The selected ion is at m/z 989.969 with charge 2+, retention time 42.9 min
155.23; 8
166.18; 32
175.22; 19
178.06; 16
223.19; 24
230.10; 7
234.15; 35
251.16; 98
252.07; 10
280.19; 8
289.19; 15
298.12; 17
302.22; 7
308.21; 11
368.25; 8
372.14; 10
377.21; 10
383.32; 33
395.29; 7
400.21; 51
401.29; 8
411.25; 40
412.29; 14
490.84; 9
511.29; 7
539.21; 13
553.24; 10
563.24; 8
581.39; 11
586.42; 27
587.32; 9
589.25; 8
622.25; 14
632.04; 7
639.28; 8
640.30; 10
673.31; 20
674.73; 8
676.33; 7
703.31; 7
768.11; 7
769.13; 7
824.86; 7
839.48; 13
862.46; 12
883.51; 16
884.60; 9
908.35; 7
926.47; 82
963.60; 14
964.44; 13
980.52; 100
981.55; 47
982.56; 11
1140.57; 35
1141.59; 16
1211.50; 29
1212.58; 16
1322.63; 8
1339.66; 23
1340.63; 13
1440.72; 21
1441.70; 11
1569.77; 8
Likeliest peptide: LHC(cam)QTQAC(cam)PPLSWPQR
Match probability: 99%
Alternatives: n/a
Formula: C85H131N27O24S2; Calculated monoisotopic mass: 1977.9302 Da; Cleavages seen: 12 of 15; From protein: Interleukin-1 receptor-associated kinase 1 (IRAK1, P51617); Protein positions: 300-315; Measured neutral mass: 1977.923 Da; Order taken from the database: L1-H2, P10-L11, P14-Q15
Identified fragments:
155.23; 8 <n/a>
166.18; 32 <n/a>
175.22; 19 <y1+>
178.06; 16 <n/a>
223.19; 24 <a2+>
230.10; 7 <n/a>
234.15; 35 <n/a>
251.16; 98 <b2+>
252.07; 10 <n/a>
280.19; 8 <n/a>
289.19; 15 <n/a>
298.12; 17 <n/a>
302.22; 7 <n/a>
308.21; 11 <n/a>
368.25; 8 <n/a>
372.14; 10 <n/a>
377.21; 10 <n/a>
383.32; 33 <a3+>
395.29; 7 <n/a>
400.21; 51 <y3+>
401.29; 8 <y3+ isotope>
411.25; 40 <b3+>
412.29; 14 <b3+ isotope>
490.84; 9 <y8++>
511.29; 7 <a4+>
539.21; 13 <b4+>
553.24; 10 <n/a>
563.24; 8 <n/a>
581.39; 11 <n/a>
586.42; 27 <y4+>
587.32; 9 <y4+ isotope>
589.25; 8 <n/a>
622.25; 14 <b5-H2O+>
632.04; 7 <n/a>
639.28; 8 <n/a>
640.30; 10 <b5+>
673.31; 20 <y5+>
674.73; 8 <n/a>
676.33; 7 <n/a>
703.31; 7 <n/a>
768.11; 7 <n/a>
769.13; 7 <n/a>
824.86; 7 <n/a>
839.48; 13 <b7+>
862.46; 12 <n/a>
883.51; 16 <y7+>
884.60; 9 <y7+ isotope>
908.35; 7 <n/a>
926.47; 82 <n/a>
963.60; 14 <y8-NH3+>
964.44; 13 <n/a>
980.52; 100 <y8+>
981.55; 47 <n/a>
982.56; 11 <n/a>
1140.57; 35 <y9+>
1141.59; 16 <y9+ isotope>
1211.50; 29 <y10+>
1212.58; 16 <y10+ isotope>
1322.63; 8 <y11-NH3+>
1339.66; 23 <y11+>
1340.63; 13 <y11+ isotope>
1440.72; 21 <y12+>
1441.70; 11 <y12+ isotope>
1569.77; 8 <n/a>

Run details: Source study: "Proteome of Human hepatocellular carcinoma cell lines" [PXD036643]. Sample species: Homo sapiens. Experimental condition: run type: fraction series; strain: HCCLM3; material: cultured cells; health: hepatocellular carcinoma; medium: DMEM with 10% fetal bovine serum; extract: whole-cell lysate tryptic peptides, high-pH reversed-phase fractionated; fraction: 6. The enzyme used for digestion was trypsin. Measured on Q Exactive HF (HCD). Fragment m/z values are accurate only to about 0.5.